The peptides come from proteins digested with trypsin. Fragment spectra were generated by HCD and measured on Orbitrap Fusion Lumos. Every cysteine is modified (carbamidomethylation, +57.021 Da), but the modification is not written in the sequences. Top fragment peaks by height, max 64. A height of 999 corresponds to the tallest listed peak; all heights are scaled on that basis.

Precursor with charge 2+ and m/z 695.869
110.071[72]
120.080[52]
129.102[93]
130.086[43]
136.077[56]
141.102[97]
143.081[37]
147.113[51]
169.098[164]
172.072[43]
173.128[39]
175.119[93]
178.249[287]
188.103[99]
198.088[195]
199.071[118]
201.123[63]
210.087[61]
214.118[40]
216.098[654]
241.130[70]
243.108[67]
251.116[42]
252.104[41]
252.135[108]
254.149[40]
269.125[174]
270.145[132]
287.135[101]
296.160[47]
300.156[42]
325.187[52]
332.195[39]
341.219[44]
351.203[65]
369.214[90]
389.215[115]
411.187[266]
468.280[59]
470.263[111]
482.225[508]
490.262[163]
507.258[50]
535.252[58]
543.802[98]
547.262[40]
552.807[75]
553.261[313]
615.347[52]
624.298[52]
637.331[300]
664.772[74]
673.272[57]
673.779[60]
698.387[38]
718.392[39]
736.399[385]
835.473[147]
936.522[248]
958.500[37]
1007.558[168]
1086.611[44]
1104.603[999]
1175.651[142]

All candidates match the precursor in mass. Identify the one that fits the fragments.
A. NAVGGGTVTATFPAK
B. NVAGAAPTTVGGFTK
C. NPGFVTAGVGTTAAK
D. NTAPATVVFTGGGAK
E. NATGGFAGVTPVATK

Select D (NTAPATVVFTGGGAK). The counts of b and y ions that match are 1 for A, 2 for B, 2 for C, 14 for D and 4 for E.

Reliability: 0.99
Assignments:
* 120.080 = immonium F
* 129.102 = y1-H2O
* 130.086 = y1-NH3
* 141.102 = int AP-CO
* 147.113 = y1
* 169.098 = int AP
* 172.072 = int GGG
* 188.103 = a2
* 198.088 = b2-H2O
* 199.071 = b2-NH3
* 201.123 = y2-NH3
* 216.098 = b2
* 243.108 = int GGGA
* 252.135 = int TAP-H2O
* 269.125 = b3-H2O
* 270.145 = int TAP
* 287.135 = b3
* 332.195 = y4
* 369.214 = int PATV
* 389.215 = y5
* 468.280 = int PATVV
* 490.262 = y6
* 543.802 = y12-H2O^2
* 552.807 = y12^2
* 615.347 = int PATVVF
* 637.331 = y7
* 718.392 = y8-H2O
* 736.399 = y8
* 835.473 = y9
* 936.522 = y10
* 1007.558 = y11
* 1086.611 = y12-H2O
* 1104.603 = y12
* 1175.651 = y13